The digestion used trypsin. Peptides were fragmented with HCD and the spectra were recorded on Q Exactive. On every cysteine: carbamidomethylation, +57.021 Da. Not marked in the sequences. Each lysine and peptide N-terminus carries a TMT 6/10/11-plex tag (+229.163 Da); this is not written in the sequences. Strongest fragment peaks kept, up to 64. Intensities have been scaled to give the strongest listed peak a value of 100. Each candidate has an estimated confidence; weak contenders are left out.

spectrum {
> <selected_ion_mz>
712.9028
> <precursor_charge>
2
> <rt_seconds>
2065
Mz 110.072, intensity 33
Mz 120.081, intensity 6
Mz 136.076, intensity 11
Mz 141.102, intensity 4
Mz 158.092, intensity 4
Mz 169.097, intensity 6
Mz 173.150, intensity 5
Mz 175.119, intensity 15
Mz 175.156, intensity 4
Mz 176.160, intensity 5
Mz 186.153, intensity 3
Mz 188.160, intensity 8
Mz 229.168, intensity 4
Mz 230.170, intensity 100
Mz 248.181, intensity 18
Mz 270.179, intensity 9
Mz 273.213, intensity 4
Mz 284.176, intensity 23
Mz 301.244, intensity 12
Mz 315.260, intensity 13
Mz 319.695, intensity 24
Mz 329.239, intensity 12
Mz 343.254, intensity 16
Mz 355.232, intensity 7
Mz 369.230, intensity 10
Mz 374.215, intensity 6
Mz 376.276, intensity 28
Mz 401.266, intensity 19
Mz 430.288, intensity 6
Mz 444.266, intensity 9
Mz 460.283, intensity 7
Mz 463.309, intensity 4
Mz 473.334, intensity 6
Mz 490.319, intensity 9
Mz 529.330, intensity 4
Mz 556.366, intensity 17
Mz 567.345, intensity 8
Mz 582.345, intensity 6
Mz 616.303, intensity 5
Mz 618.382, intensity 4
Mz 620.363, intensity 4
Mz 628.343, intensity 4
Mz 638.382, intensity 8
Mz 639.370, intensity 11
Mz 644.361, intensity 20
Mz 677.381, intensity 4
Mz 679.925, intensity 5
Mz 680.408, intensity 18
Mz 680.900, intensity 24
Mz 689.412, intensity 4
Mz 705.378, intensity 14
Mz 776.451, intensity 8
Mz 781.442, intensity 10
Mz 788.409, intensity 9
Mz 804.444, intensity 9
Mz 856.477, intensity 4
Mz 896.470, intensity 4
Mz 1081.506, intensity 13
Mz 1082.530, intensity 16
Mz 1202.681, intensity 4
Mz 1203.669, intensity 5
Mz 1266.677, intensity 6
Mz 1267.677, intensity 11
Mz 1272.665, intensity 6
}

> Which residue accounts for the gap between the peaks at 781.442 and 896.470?
The spacing of 115.028 matches aspartate (D), whose residue mass is 115.027.

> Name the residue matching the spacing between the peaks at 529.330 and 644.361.
The two peaks differ by 115.031; this matches aspartate (D), residue mass 115.027.

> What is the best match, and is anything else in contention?
IWDYQNK [99%]

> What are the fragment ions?
230.170 intact tag
376.276 y_1
644.361 b_3
343.254 b_1
315.260 a_1
136.076 imm Y
781.442 y_4
490.319 y_2
618.382 y_3
529.330 b_2
896.470 y_5

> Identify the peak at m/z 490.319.
Ion: y_2. m/z: 490.319. Corresponds to the last 2 residues (NK), charge 1+.

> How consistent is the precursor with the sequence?
By calculation the m/z is 712.9005, which means an error of +3.2 ppm.